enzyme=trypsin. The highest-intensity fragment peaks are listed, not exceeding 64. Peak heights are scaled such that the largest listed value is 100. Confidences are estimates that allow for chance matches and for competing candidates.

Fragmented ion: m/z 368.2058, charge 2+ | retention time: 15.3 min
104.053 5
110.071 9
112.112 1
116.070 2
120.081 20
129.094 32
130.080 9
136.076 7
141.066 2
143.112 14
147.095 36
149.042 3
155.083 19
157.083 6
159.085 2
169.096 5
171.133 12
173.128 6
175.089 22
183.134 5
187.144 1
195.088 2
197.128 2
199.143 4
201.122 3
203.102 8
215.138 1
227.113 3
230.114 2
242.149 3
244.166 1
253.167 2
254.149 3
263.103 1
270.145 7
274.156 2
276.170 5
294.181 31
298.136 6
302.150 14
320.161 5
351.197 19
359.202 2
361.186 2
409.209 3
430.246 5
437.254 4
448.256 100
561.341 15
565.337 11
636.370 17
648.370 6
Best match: SSIPGFK
Confidence in the match: 0.99
Modifications: none | Calculated monoisotopic mass: 734.3963 Da | Backbone bonds with an ion: 5 of 6 | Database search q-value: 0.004 | Neutral mass: 734.397 Da | Termini: one end was not made by the enzyme
Peak identities:
  448.256 y4
  294.181 y2
  120.081 imm. F
  351.197 y3
  561.341 y5
  302.150 internal-PGF
  270.145 b3-H2O
  648.370 y6
  430.246 y4-H2O
  276.170 y2-H2O
  359.202 precursor-H2O 2+